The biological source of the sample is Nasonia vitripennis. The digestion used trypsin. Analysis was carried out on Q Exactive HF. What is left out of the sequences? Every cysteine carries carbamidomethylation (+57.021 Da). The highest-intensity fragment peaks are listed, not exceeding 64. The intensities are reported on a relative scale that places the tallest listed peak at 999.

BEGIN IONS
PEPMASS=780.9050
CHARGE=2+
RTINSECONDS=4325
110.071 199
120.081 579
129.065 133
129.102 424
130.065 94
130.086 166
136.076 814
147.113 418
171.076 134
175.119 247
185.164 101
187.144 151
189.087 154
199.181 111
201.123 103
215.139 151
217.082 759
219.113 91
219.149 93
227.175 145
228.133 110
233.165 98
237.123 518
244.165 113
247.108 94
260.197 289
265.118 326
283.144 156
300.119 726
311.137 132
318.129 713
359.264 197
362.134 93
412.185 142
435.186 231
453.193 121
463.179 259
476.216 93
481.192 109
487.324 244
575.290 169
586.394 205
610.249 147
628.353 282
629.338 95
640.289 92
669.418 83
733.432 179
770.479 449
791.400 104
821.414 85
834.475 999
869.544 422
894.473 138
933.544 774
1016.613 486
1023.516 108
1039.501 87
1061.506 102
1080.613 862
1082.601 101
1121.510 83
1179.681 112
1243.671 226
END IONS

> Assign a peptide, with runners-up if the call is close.
TDTYFVTM[Oxidation]VQVLK
Probability: 0.99

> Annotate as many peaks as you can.
147.11: y1
260.20: y2
359.26: y3
487.32: y4
586.39: y5
733.43: y6
834.48: y7
933.54: y8
1080.61: y9
1243.67: y10
217.08: b2
318.13: b3
481.19: b4
129.10: y1-H2O
130.09: y1-NH3
770.48: y7-CH4SO
869.54: y8-CH4SO
1016.61: y9-CH4SO
1179.68: y10-CH4SO
300.12: b3-H2O
463.18: b4-H2O
610.25: b5-H2O
189.09: a2
201.12: internal VT
228.13: internal VQ
237.12: internal TY-CO
247.11: internal TY-H2O
265.12: internal TY
283.14: internal YF-CO
311.14: internal YF
412.19: internal TYF
476.22: internal TM[Oxidation]VQ
120.08: immonium F
136.08: immonium Y

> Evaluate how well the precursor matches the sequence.
Calculated m/z 780.9025 implies an error of +3.1 ppm.

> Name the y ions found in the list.
y1, y2, y3, y4, y5, y6, y7, y8, y9 and y10.

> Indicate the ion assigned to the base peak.
The peak at m/z 834.475 comes from y7, that is, the last 7 residues (TMVQVLK), charge 1+.

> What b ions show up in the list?
b2, b3 and b4.